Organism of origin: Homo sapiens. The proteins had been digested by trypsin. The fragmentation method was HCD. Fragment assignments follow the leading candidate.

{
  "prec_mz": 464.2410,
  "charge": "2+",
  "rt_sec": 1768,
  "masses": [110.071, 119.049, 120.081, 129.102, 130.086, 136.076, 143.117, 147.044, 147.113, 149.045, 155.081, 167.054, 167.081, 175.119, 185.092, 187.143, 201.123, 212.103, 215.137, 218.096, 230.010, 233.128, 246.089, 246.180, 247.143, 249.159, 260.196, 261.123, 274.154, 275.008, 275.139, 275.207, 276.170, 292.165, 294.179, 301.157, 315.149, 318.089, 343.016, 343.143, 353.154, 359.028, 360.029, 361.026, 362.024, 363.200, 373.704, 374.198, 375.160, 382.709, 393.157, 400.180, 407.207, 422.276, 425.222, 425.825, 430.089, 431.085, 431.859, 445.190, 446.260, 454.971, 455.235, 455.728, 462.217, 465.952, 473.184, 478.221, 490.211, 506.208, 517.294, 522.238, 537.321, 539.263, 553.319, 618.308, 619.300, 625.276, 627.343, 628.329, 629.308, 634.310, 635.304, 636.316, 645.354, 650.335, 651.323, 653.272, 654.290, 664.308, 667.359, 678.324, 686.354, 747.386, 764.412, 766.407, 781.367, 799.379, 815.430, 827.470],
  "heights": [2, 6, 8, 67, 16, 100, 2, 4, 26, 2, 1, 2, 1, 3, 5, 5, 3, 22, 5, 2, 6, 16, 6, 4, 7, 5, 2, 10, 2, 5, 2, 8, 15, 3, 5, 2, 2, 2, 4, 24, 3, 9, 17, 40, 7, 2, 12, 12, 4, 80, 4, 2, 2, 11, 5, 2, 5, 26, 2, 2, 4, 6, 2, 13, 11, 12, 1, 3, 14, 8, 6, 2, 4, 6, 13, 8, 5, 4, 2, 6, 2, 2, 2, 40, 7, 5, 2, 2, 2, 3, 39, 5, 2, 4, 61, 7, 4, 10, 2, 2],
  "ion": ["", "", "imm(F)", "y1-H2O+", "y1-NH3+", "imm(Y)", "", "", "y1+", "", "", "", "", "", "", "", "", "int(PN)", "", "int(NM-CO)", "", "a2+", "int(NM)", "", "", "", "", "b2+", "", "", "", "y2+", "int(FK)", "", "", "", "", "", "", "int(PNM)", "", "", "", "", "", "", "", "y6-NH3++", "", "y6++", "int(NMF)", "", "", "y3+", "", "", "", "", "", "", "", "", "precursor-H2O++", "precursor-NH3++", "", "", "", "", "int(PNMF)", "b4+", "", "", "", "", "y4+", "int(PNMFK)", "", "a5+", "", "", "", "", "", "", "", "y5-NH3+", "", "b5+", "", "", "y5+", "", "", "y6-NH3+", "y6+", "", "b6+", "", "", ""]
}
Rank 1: YPNMFKK
Confidence: almost certain
Calculated monoisotopic mass: 926.4684 Da
Precursor error: -1.0 ppm
Share of listed intensity explained: 61%
Taxon: Homo sapiens
Precursor neutral mass: 926.467 Da
Residues whose order the peaks leave open: none